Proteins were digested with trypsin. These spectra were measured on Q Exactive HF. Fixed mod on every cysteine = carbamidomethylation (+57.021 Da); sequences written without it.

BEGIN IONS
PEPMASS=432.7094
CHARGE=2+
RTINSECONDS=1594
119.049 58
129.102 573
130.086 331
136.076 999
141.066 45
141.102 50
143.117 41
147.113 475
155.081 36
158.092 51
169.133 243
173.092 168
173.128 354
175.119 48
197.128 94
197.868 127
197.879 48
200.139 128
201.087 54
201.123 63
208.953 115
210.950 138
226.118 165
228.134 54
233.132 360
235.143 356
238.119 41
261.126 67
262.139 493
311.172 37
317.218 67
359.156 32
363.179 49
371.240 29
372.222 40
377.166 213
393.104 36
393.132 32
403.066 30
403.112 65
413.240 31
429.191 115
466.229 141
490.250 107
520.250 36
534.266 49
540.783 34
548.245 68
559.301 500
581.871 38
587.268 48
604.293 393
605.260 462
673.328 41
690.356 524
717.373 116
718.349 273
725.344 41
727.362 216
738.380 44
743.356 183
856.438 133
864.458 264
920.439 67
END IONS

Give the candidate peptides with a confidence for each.
M(ox)INIDDK
Chance of being right: 99%
Other possibilities: nothing close

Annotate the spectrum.
* 129.102 = y1-H2O
* 130.086 = y1-NH3
* 147.113 = y1
* 197.128 = b2-CH4SO
* 233.132 = a2
* 261.126 = b2
* 262.139 = y2
* 311.172 = b3-CH4SO
* 359.156 = y3-H2O
* 377.166 = y3
* 490.250 = y4
* 587.268 = y5-NH3
* 604.293 = y5
* 717.373 = y6

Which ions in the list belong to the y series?
y1, y2, y3, y4, y5 and y6.